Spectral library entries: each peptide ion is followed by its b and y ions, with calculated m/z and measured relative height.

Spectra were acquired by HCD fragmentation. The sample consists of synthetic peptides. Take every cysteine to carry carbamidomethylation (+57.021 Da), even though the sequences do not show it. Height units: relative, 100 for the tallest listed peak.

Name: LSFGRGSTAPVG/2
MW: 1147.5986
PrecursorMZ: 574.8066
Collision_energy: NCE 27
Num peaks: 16
175.108 3 y2
201.123 6 b2
272.160 89 y3
343.198 5 y4
439.230 10 b9++
444.245 2 y5
474.749 2 y10++
487.756 32 b10++
537.291 7 b11++
561.314 2 b5
705.368 2 b7
801.421 4 y9
806.416 6 b8
877.453 100 b9
948.490 7 y10
1035.522 4 y11

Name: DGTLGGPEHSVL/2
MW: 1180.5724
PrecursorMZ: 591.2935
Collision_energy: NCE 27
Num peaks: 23
132.102 16 y1
173.056 4 b2
231.170 3 y2
274.103 65 b3
341.182 14 y6++
387.187 8 b4
398.203 3 y8++
444.209 7 b5
454.745 14 y9++
455.261 11 y4
476.212 8 b10++
501.230 3 b6
505.269 5 y10++
525.746 8 b11++
584.304 1 y5
681.357 13 y6
738.378 28 y7
795.400 100 y8
864.385 2 b9
908.484 24 y9
951.417 10 b10
1009.531 2 y10
1050.485 12 b11

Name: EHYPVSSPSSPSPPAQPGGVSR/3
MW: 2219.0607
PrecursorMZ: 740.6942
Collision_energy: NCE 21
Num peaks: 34
262.151 2 y2
267.109 2 b2
286.661 6 y6++
430.172 4 b3
483.262 100 y10++
526.778 1 y11++
527.225 5 b4
536.241 2 b10++
572.315 20 y6
575.304 35 y12++
584.767 2 b11++
618.820 6 y13++
626.293 3 b5
628.283 10 b12++
676.810 4 b13++
700.374 2 y7
710.863 10 y15++
713.325 2 b6
725.336 1 b14++
754.379 2 y16++
760.854 1 b15++
771.411 1 y8
797.895 2 y17++
800.357 6 b7
824.884 10 b16++
868.464 13 y9
895.955 3 y19++
965.516 20 y10
977.487 2 y20++
984.442 3 b9
1052.548 4 y11
1071.474 13 b10
1149.601 7 y12
1255.559 19 b12

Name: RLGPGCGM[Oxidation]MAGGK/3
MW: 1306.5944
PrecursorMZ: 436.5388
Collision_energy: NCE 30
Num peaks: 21
147.113 33 y1
204.134 13 y2
212.637 3 b4++
241.148 13 b5++
261.156 48 y3
270.192 16 b2
305.638 3 y6++
327.214 100 b3
332.193 62 y4
349.674 13 b7++
414.164 4 y8++
423.191 5 b8++
463.233 68 y5
481.288 94 b5
610.269 12 y6
641.319 12 b6
667.290 56 y7
698.340 48 b7
827.321 12 y8
845.376 14 b8
884.342 6 y9

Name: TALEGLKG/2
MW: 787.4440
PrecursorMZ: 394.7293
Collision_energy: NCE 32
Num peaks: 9
173.092 100 b2
204.134 83 y2
286.176 7 b3
308.687 7 y6++
317.218 9 y3
374.240 53 y4
503.282 55 y5
616.366 78 y6
687.404 24 y7

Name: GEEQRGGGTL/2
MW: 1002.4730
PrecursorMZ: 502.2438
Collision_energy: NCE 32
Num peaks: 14
132.102 54 y1
187.071 55 b2
233.150 21 y2
290.171 3 y3
316.114 4 b3
436.696 5 b9++
560.315 23 y6
600.274 16 b5
657.295 5 b6
688.374 47 y7
714.317 16 b7
771.338 42 b8
817.416 100 y8
872.386 43 b9

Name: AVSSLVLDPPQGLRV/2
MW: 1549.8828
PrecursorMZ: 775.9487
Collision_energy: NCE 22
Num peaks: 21
171.113 2 b2
258.145 2 b3
274.187 7 y2
345.177 2 b4
444.293 3 y4
458.261 21 b5
557.329 27 b6
647.380 1 y12++
669.404 3 y6
670.413 17 b7
690.896 4 y13++
717.409 2 b14++
766.457 100 y7
785.440 35 b8
881.484 30 y8
882.493 8 b9
994.568 26 y9
1093.636 17 y10
1206.720 2 y11
1277.710 2 b13
1380.785 1 y13

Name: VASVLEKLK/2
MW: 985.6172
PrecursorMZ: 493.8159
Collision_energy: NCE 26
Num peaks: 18
147.113 8 y1
171.113 45 b2
258.145 13 b3
260.197 4 y2
357.213 3 b4
365.247 3 y6++
388.292 7 y3
408.763 40 y7++
444.282 38 y8++
470.297 2 b5
517.334 15 y4
599.340 2 b6
630.419 44 y5
727.435 1 b7
729.487 15 y6
816.519 100 y7
840.519 6 b8
887.556 33 y8

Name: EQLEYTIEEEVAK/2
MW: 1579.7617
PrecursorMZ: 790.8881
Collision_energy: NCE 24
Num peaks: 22
147.113 7 y1
218.150 16 y2
258.108 73 b2
317.218 9 y3
371.193 23 b3
446.261 11 y4
500.235 16 b4
541.274 4 y9++
575.304 17 y5
605.796 1 y10++
662.338 7 y11++
663.298 7 b5
704.346 53 y6
726.367 2 y12++
764.346 5 b6
817.430 44 y7
877.430 2 b7
918.478 98 y8
1081.541 100 y9
1210.584 54 y10
1264.558 1 b10
1323.668 53 y11

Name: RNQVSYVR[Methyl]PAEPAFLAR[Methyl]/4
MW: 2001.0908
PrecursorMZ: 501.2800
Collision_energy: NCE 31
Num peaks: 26
189.135 7 y1
200.109 2 b3++
260.172 12 y2
260.666 4 y4++
271.151 2 b2
293.159 3 b5++
344.711 9 y6++
373.256 23 y3
399.210 15 b3
498.278 4 b4
509.283 3 b8++
520.324 41 y4
578.335 1 y10++
585.310 5 b5
591.361 12 y5
593.328 6 b10++
627.870 4 y11++
657.849 100 b11++
688.414 8 y6
706.376 1 b12++
709.401 8 y12++
741.894 30 b13++
748.374 2 b6
752.917 13 y13++
802.451 3 y14++
815.428 5 b14++

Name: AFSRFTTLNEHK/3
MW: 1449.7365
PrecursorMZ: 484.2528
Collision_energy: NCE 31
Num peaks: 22
147.113 15 y1
207.111 4 y3++
219.113 11 b2
284.172 26 y2
320.674 5 y5++
371.198 3 y6++
413.214 7 y3
462.246 5 b4
527.257 29 y4
573.307 4 y9++
609.314 5 b5
616.823 100 y10++
640.341 19 y5
652.823 1 b11++
690.357 46 y11++
710.362 5 b6
741.389 13 y6
811.410 9 b7
842.437 2 y7
924.494 2 b8
989.505 2 y8
1167.579 1 b10